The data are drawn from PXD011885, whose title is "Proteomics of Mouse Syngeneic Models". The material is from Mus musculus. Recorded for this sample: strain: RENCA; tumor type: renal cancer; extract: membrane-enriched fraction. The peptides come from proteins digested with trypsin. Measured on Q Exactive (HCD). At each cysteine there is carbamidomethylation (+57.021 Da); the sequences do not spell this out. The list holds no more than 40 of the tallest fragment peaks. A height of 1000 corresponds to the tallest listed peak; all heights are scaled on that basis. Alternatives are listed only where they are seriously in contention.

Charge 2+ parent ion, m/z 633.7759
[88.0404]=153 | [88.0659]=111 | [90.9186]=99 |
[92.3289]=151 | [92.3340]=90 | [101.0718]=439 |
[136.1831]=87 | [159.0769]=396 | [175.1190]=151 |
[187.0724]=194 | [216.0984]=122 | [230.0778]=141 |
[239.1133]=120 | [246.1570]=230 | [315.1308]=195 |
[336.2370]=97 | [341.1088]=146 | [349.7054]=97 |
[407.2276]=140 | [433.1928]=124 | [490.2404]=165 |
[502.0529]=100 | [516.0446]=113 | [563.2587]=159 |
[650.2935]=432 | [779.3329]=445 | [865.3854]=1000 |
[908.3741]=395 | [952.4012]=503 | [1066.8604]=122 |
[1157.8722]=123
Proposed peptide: DAQSPYDNSNR [99%]
Share of listed intensity explained: 50%
Cleavages seen: 5 of 10
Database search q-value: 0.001
Order taken from the database: D1-A2, P5-D7, N8-N10
Peak assignments: 88.0404: a1; 101.0718: immonium Q; 159.0769: a2; 175.1190: y1; 187.0724: b2; 216.0984: int(QS); 315.1308: b3; 433.1928: y7^2; 490.2404: y4; 865.3854: y7; 952.4012: y8
Another precursor seems to contribute: DNQEESGMEAR (2+, m/z 633.26): 230.0778: b2; 246.1570: y2; 563.2587: y5; 650.2935: y6; 779.3329: y7; 908.3741: y8